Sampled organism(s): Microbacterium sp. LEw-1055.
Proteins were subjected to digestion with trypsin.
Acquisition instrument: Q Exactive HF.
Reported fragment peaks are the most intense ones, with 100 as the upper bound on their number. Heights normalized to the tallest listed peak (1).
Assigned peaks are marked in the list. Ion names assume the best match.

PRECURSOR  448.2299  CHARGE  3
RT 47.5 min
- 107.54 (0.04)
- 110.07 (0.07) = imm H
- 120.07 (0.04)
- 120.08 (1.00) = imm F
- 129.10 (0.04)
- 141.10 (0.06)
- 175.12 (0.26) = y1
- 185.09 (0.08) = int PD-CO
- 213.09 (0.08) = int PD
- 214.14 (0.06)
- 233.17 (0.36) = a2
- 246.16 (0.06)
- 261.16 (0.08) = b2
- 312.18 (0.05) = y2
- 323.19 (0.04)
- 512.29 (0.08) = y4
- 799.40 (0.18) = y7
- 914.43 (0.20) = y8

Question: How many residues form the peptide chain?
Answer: 12 residues long.

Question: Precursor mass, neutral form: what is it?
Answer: Neutral mass: 1341.668 Da; formula: (m/z − 1.00728) × 3.

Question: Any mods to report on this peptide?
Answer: Nope.

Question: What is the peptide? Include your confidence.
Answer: LFAPDGTESLHR, probability 99%

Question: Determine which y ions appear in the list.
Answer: y1, y2, y4, y7 and y8.